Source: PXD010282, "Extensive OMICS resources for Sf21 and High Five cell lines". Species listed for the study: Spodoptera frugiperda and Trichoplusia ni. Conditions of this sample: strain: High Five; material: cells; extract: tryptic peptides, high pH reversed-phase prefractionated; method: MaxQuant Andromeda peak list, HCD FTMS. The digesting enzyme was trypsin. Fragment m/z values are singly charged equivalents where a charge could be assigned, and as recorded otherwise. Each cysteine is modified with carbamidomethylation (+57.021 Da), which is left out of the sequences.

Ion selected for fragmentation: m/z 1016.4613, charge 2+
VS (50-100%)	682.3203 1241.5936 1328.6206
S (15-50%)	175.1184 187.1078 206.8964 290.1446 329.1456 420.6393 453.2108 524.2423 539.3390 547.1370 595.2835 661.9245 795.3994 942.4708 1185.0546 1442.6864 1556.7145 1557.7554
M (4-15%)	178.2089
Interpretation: DVNFNNSGNQFLSAAYDR, confident
Modified residues: none | Molecular formula: C87H126N26O31 | Precursor mass error: -0.1 ppm | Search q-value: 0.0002 | Precursor neutral mass: 2030.908 Da
Assigned peaks:
- 175.1184: y1 +R
- 290.1446: y2 +D
- 453.2108: y3 +Y
- 524.2423: y4 +A
- 595.2835: y5 +A
- 682.3203: y6 +S
- 795.3994: y7 +L
- 942.4708: y8 +F
- 1241.5936: y11 +GNQ
- 1328.6206: y12 +S
- 1442.6864: y13 +N
- 1556.7145: y14 +N
- 329.1456: b3 +DVN
- 187.1078: a2